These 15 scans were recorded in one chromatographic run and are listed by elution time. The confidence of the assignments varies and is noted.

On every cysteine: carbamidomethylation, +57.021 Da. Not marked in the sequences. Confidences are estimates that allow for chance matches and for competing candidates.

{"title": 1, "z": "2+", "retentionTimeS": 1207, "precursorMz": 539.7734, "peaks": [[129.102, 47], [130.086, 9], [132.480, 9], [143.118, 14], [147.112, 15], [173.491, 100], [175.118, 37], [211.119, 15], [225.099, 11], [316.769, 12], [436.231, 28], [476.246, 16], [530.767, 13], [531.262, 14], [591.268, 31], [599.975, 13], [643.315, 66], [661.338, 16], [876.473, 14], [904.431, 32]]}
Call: [Gln->pyro-Glu]-QPARPQNER
Certainty: probable
Labelled peaks: y1 (175.118), b4 (436.231), prec-H2O^2 (530.767), prec-NH3^2 (531.262), y5 (643.315), b6 (661.338), b8 (904.431)

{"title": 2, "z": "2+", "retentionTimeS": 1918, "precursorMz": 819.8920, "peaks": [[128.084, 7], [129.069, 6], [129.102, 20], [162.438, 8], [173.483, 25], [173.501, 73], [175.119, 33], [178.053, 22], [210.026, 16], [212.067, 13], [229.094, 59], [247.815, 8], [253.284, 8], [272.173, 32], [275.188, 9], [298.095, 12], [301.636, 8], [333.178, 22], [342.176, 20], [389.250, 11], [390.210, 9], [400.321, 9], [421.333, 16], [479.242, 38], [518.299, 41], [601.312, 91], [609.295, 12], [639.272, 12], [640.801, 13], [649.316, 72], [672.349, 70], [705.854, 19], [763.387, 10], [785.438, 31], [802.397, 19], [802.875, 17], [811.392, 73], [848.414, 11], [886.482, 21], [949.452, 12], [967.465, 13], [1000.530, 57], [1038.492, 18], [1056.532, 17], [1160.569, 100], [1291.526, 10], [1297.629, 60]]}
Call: NNIHCNTIAPNAGSR
Certainty: confident
Labelled peaks: internal AG (129.069), y1 (175.119), b2-NH3 (212.067), b2 (229.094), b3 (342.176), y4 (390.210), b4 (479.242), y6 (601.312), b5 (639.272), y12-NH3^2 (640.801), y12^2 (649.316), y7 (672.349), y13^2 (705.854), y8 (785.438), prec-NH3^2 (811.392), y9 (886.482), b8-H2O (949.452), b8 (967.465), y10 (1000.530), b9 (1038.492), y11 (1160.569), y12 (1297.629)

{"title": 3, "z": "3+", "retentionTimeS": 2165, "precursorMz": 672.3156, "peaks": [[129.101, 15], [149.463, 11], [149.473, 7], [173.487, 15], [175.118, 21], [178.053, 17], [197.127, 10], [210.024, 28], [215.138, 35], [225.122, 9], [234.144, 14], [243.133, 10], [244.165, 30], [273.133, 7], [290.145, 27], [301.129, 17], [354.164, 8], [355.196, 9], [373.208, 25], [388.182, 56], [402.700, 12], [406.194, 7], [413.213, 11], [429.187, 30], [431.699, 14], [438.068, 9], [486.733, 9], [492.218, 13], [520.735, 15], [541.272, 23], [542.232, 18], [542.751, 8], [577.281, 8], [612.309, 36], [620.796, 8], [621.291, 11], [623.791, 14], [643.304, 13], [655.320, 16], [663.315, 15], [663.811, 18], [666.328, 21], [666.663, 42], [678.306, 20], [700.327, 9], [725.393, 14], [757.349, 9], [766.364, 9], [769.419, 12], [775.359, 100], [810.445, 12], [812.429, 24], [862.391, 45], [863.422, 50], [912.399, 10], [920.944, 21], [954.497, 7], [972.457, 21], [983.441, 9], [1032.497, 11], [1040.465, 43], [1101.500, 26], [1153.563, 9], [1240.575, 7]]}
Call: KSGDPSAGPDAGLSPGSQGDSK
Certainty: confident
Labelled peaks: y1-H2O (129.101), y2 (234.144), internal GLSP (355.196), b4 (388.182), y4 (406.194), y9^2 (431.699), b12^2 (520.735), b13^2 (577.281), b14^2 (620.796), y6 (621.291), b7 (643.304), y7 (678.306), b8 (700.327), y8-H2O (757.349), y8 (775.359), y9 (862.391), b10 (912.399), b11 (983.441), y11 (1032.497), b12 (1040.465), b14 (1240.575)

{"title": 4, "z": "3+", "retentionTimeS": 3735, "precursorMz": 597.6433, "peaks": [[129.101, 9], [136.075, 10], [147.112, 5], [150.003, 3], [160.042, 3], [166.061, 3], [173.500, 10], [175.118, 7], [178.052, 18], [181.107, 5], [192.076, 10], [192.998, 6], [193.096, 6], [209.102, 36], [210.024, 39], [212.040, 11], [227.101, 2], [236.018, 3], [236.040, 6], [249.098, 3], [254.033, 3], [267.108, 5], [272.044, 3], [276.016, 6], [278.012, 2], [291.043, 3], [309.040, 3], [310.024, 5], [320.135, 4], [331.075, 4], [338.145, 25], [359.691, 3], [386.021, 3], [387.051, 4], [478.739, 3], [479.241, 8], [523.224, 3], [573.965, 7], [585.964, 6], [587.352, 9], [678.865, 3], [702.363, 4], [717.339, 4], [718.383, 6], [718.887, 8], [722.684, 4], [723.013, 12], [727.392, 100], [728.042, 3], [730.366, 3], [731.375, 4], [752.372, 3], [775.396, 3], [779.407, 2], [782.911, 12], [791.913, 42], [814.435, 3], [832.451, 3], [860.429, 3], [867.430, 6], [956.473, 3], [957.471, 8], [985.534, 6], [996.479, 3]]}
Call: AHEPSQRPSVDGILER
Certainty: probable
Labelled peaks: y1 (175.118), a2 (181.107), b2 (209.102), internal EP (227.101), internal HE-H2O (249.098), internal HE (267.108), b3-H2O (320.135), b3 (338.145), y15^3 (573.965), y5 (587.352), y12^2 (678.865), y13-H2O^2 (718.383), y13-NH3^2 (718.887), y13^2 (727.392), y14-H2O^2 (782.911), y14^2 (791.913), y15^2 (860.429), y9 (985.534)

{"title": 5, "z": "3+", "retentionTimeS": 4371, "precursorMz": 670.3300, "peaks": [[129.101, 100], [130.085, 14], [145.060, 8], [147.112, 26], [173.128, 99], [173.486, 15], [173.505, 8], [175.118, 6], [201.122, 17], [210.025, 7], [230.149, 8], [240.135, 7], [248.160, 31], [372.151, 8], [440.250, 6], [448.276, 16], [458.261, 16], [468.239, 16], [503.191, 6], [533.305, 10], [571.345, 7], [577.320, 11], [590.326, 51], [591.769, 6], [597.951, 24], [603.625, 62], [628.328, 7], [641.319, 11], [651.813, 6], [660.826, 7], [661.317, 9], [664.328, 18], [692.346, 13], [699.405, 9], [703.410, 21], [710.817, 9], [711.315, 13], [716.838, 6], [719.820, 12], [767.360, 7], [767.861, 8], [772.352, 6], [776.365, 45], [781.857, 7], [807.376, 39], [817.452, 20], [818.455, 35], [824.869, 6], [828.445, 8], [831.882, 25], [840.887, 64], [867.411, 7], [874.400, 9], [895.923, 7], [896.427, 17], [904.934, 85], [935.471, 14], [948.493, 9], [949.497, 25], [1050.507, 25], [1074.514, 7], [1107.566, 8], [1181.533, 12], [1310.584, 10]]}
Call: SLKELQEMDKDDESLTK
Certainty: confident
Labelled peaks: y1-H2O (129.101), y1-NH3 (130.085), y1 (147.112), a2 (173.128), b2 (201.122), y2-H2O (230.149), y2 (248.160), b4-H2O (440.250), y4 (448.276), b4 (458.261), y8^2 (468.239), b5 (571.345), y5 (577.320), y15^3 (603.625), y16^3 (641.319), prec-H2O^3 (664.328), y6 (692.346), b6 (699.405), y12-H2O^2 (710.817), y12-NH3^2 (711.315), b12^2 (716.838), y12^2 (719.820), y13-H2O^2 (767.360), y13-NH3^2 (767.861), b13-H2O^2 (772.352), y13^2 (776.365), y7 (807.376), b14^2 (824.869), b7 (828.445), y14-H2O^2 (831.882), y14^2 (840.887), y15-H2O^2 (895.923), y15-NH3^2 (896.427), y15^2 (904.934), y8 (935.471), y9 (1050.507), b9 (1074.514), y10 (1181.533), y11 (1310.584)
Probably mixed in: SGSGTMNLGGSLTR [z=2] - b2 (145.060), y1 (175.118), y5 (533.305), y6 (590.326), y7 (703.410), y8 (817.452), y9 (948.493)

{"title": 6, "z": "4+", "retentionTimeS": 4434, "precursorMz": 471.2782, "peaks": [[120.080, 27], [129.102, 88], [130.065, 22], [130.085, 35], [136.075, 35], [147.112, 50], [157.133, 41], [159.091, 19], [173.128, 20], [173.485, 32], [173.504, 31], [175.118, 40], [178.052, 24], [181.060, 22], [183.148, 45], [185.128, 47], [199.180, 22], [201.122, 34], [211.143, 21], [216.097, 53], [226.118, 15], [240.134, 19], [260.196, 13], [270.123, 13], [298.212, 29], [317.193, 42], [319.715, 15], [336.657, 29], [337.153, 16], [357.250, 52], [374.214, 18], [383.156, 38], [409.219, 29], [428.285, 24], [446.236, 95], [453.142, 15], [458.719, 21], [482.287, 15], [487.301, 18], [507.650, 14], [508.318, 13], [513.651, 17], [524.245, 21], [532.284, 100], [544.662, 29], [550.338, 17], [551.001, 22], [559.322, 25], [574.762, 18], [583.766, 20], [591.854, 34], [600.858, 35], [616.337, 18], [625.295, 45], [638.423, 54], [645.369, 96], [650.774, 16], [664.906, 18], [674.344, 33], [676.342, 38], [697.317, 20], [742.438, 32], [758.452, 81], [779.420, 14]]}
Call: SQQPLKPQVHTPIAPIK
Certainty: confident
Labelled peaks: y1-H2O (129.102), y1-NH3 (130.085), y1 (147.112), b2 (216.097), y2 (260.196), y6^2 (319.715), y3 (357.250), y4 (428.285), y14^3 (513.651), y11-H2O^2 (591.854), y11^2 (600.858), y6 (638.423), y12^2 (664.906)

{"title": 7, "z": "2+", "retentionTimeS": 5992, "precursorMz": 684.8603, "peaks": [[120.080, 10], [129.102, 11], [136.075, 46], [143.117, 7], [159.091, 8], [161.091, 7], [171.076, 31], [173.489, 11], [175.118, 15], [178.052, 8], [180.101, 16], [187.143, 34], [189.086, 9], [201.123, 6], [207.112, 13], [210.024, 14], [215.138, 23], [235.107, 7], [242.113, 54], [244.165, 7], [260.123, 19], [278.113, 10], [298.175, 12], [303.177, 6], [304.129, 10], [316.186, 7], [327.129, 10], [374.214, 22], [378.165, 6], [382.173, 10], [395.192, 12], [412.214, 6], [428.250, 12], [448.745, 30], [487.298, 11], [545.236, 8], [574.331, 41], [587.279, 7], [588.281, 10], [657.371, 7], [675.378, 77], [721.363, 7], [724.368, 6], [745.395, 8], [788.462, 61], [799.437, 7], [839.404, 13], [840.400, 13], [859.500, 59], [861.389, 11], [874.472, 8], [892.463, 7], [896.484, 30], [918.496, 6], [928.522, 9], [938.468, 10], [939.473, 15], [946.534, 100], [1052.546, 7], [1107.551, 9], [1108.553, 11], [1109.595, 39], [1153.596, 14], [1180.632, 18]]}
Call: STAYSALTSIAQR
Certainty: confident
Labelled peaks: imm(Y) (136.075), a2 (161.091), b2-H2O (171.076), y1 (175.118), internal LT-CO (187.143), b2 (189.086), internal SI (201.123), internal AY-CO (207.112), internal LT (215.138), internal AY (235.107), b3-H2O (242.113), b3 (260.123), y2 (303.177), y3 (374.214), y4 (487.298), y5 (574.331), y6-H2O (657.371), y6 (675.378), y7 (788.462), y8 (859.500), y9-H2O (928.522), y9 (946.534), y10 (1109.595), y11 (1180.632)

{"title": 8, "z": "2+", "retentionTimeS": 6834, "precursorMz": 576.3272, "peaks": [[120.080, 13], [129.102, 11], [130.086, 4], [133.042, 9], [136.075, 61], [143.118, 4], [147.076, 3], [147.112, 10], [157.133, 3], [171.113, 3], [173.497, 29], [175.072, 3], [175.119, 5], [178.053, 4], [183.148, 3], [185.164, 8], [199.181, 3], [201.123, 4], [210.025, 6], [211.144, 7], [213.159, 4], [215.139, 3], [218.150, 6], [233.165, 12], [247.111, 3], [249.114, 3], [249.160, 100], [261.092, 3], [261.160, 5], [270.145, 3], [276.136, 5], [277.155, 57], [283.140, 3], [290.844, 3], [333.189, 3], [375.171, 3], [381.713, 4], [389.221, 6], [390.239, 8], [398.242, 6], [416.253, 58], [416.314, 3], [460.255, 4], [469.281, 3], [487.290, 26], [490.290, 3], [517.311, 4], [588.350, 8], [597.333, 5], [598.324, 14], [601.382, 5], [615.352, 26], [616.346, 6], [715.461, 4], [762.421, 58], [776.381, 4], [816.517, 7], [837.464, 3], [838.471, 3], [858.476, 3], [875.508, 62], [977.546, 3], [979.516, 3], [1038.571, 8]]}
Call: LYLFQAPTAK
Certainty: confident
Labelled peaks: imm(F) (120.080), y1-H2O (129.102), y1-NH3 (130.086), imm(Y) (136.075), y1 (147.112), y2-NH3 (201.123), y2 (218.150), internal LF-CO (233.165), a2 (249.160), internal LF (261.160), internal APT (270.145), internal FQ (276.136), b2 (277.155), y7^2 (381.713), internal LFQ (389.221), b3 (390.239), y4-H2O (398.242), y4 (416.253), internal LFQA (460.255), y5-H2O (469.281), y5 (487.290), y6-H2O (597.333), y6-NH3 (598.324), y6 (615.352), y7 (762.421), y8-NH3 (858.476), y8 (875.508), y9 (1038.571)

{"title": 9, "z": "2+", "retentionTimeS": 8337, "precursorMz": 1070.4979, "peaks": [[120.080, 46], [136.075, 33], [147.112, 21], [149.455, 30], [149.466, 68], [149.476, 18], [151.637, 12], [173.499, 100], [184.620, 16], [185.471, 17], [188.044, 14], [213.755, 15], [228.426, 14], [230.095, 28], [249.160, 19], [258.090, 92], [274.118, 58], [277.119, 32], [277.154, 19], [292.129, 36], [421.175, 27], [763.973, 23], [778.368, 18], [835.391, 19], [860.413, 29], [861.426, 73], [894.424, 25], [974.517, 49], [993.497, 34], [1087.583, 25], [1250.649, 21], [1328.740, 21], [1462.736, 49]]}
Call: GSFEPCPDYILGQTAEIDK
Certainty: probable
Labelled peaks: imm(F) (120.080), imm(Y) (136.075), y1 (147.112), internal PC-CO (230.095), internal YI-CO (249.160), internal PC (258.090), b3-H2O (274.118), internal FE (277.119), internal YI (277.154), b3 (292.129), b4 (421.175), y15^2 (860.413), y8 (861.426), y9 (974.517), y10 (1087.583), y11 (1250.649), y13 (1462.736)

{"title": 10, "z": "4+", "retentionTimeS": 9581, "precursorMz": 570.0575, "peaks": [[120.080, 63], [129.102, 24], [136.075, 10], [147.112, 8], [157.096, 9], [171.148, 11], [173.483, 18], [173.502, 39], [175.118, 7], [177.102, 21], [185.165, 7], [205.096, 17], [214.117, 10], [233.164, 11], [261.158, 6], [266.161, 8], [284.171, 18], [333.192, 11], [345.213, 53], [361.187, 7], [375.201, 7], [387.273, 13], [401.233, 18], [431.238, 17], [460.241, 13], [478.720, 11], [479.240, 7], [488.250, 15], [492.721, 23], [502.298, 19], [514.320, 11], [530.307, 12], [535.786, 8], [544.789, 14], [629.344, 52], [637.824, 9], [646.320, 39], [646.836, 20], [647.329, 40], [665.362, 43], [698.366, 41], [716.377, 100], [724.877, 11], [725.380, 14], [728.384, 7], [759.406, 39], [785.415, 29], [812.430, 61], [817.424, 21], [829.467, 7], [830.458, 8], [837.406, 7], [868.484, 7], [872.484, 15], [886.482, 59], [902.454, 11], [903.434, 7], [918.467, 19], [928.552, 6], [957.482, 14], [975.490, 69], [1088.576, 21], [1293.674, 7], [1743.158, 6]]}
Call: RMILDSLGVGFLGTGTEVFHK
Certainty: confident
Labelled peaks: imm(F) (120.080), y1-H2O (129.102), y1 (147.112), internal GV (157.096), internal GF-CO (177.102), internal GF (205.096), internal GVG (214.117), internal FL-CO (233.164), internal FL (261.158), y2-H2O (266.161), y2 (284.171), internal GVGF (361.187), internal GFLG (375.201), b3 (401.233), y3 (431.238), y9-H2O^2 (479.240), y9^2 (488.250), b4 (514.320), y4 (530.307), y10-H2O^2 (535.786), y10^2 (544.789), b5 (629.344), y12-H2O^2 (637.824), y12^2 (646.836), b6-H2O (698.366), b6 (716.377), y14^2 (724.877), y14^2 M+1 (725.380), b15^2 (759.406), b7-NH3 (812.430), y7 (817.424), b7 (829.467), b8-H2O (868.484), b8 (886.482), y8 (918.467), y9-H2O (957.482), y9 (975.490), y10 (1088.576)

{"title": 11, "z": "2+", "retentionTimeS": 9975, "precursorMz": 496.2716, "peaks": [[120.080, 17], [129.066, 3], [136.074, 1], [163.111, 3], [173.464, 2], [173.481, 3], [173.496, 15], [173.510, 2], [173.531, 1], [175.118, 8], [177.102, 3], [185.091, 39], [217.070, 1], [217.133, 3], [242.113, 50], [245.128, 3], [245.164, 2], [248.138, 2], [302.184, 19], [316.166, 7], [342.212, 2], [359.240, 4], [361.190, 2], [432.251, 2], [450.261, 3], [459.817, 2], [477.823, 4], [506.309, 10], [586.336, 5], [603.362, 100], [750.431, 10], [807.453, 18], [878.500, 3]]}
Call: [Acetyl]-AAGFPFALR
Certainty: confident
Labelled peaks: imm(F) (120.080), internal AG (129.066), y1 (175.118), b2 (185.091), internal FP-CO (217.133), b3 (242.113), internal FP (245.128), y5^2 (302.184), internal PFA (316.166), y3-NH3 (342.212), y3 (359.240), y4 (506.309), y5-NH3 (586.336), y5 (603.362), y6 (750.431), y7 (807.453), y8 (878.500)

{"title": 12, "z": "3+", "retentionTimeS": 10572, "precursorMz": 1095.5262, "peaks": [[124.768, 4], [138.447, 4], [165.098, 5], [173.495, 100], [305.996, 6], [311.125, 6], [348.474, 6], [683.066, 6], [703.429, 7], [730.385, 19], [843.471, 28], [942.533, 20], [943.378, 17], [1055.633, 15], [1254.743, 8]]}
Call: [Acetyl]-ASEIHM[Oxidation]SEPMCLIENTEAQLVINQEALR
Certainty: possible
Labelled peaks: y6 (730.385), y7 (843.471), y8 (942.533), b8 (943.378), y9 (1055.633)

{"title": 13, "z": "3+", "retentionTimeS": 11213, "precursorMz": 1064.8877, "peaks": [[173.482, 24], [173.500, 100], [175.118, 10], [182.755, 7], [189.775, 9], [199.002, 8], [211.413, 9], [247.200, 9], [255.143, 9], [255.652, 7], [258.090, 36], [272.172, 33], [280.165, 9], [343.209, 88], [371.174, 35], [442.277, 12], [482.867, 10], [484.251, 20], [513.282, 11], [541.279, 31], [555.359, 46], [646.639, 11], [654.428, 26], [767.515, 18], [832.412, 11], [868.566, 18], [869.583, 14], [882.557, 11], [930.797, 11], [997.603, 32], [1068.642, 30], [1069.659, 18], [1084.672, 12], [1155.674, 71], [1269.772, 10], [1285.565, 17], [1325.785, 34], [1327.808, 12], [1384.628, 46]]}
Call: VAAGAETSGPEDAEVPCLLGISAETLVLVAPR
Certainty: probable
Labelled peaks: y1 (175.118), y2-NH3 (255.143), internal PC (258.090), y2 (272.172), y3 (343.209), internal PCL (371.174), y4 (442.277), internal PCLLG (541.279), y5 (555.359), y6 (654.428), y7 (767.515), y8 (868.566), y9 (997.603), y10 (1068.642), y11 (1155.674), b14 (1285.565), y13 (1325.785), b15 (1384.628)

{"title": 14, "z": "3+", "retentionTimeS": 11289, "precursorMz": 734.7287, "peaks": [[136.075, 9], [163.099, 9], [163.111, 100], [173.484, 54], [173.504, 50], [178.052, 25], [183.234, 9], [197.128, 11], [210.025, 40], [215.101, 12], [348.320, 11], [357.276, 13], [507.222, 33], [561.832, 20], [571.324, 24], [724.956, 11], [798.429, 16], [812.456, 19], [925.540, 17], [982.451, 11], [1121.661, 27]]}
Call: EPPDQSSIQVPVLLLEYFK
Certainty: possible
Labelled peaks: imm(Y) (136.075), y6 (812.456), y7 (925.540), b9 (982.451), y9 (1121.661)

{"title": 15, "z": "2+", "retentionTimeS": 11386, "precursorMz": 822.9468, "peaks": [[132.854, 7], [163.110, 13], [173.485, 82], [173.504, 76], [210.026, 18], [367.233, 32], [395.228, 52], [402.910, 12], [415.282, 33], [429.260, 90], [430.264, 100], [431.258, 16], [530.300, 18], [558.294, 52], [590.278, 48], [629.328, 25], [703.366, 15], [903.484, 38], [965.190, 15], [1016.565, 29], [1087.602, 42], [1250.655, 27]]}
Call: [Gln->pyro-Glu]-QVALYALSLLGEEQK
Certainty: probable
Labelled peaks: a4 (367.233), b4 (395.228), a5 (530.300), b5 (558.294), y5 (590.278), b6 (629.328), y6 (703.366), y8 (903.484), y9 (1016.565), y10 (1087.602), y11 (1250.655)

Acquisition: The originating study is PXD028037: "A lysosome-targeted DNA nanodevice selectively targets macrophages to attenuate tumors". In terms of species, the sample is from Mus musculus. The study asks why tumor-associated macrophages cross-present antigens poorly, linking this to hyperactive lysosomal cysteine protease activity, and tests a lysosome-targeted DNA nanodevice (E64-DNA) that inhibits these proteases in mouse tumor models. Proteomics compared whole-cell lysates of M1 and M2 bone marrow-derived macrophages and sorted M1-like and M2-like tumor-associated macrophages. Peptides were generated by digestion with trypsin. Mass spectrometer: Orbitrap Fusion Lumos. Fragmentation method: HCD.